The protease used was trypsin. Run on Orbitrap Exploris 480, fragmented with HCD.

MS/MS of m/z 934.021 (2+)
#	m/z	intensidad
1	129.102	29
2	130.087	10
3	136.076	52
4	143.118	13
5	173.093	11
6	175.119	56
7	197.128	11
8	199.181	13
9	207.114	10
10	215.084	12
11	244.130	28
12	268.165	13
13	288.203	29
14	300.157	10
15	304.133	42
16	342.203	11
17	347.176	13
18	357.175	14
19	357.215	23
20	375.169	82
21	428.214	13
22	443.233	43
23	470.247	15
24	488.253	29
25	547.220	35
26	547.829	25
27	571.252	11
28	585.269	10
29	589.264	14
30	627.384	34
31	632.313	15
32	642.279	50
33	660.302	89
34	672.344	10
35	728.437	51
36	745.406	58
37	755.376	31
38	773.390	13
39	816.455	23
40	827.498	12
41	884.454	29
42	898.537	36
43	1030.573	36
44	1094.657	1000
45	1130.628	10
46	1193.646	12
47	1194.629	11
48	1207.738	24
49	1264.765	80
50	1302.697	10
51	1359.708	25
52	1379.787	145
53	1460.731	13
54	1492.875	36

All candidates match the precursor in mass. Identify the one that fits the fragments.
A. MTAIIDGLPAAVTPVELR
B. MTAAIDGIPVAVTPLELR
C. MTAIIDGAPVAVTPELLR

B.

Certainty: very high, 99%
Marked peaks: y1 +R (175.119), y2 +L (288.203), y5 +PLE (627.384), y6 +T (728.437), y7 +V (827.498), y8 +A (898.537), y10 +PV (1094.657), y10²⁺ (547.829), y11 +I (1207.738), y12 +G (1264.765), y13 +D (1379.787), y14 +I (1492.875), b3 +MTA (304.133), b4 +A (375.169), b5 +I (488.253), b7 +DG (660.302), b8 +I (773.390), b2-H2O (215.084), b5-H2O (470.247), b6-H2O (585.269), b8-H2O (755.376), a4 (347.176), int TA (173.093), int PV (197.128), int TAA (244.130), int GIP (268.165), int AID (300.157), int AIDG (357.175), int TAAI (357.215)